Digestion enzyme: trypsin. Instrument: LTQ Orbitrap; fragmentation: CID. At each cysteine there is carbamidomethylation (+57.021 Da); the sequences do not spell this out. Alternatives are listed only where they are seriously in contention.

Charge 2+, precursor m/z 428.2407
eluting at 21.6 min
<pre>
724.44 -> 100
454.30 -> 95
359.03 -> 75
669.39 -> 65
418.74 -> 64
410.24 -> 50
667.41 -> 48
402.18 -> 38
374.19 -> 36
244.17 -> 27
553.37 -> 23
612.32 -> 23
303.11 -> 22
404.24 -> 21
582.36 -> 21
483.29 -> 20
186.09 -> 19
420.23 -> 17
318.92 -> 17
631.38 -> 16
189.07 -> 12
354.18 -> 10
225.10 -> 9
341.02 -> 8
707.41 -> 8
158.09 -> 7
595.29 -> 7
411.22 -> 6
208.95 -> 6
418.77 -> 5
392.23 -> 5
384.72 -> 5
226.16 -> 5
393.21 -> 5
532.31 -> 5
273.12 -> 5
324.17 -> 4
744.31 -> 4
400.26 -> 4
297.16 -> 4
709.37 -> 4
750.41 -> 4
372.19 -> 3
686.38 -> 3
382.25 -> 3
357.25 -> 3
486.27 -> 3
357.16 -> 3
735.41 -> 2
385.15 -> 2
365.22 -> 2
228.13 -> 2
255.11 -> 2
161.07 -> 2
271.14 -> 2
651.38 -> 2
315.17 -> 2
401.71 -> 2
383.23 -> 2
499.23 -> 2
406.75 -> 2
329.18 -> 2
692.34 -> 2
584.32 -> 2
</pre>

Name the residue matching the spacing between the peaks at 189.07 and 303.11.
Gap 114.04: asparagine (N), residue mass 114.04.

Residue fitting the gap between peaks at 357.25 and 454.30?
Taking the difference yields 97.05, in agreement with proline (P), residue mass 97.05.

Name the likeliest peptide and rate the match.
MGNVPLPK, confident, 99%

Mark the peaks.
- y7, 724.44
- y4, 454.30
- y6, 667.41
- b4, 402.18
- a4, 374.19
- y2, 244.17
- y5, 553.37
- b6, 612.32
- b3, 303.11
- b2, 189.07
- y7-NH3, 707.41
- b6-NH3, 595.29
- y2-H2O, 226.16
- b7, 709.37
- y3, 357.25
- b4-NH3, 385.15
- a2, 161.07
- internal GNV, 271.14
- b5, 499.23
- b7-NH3, 692.34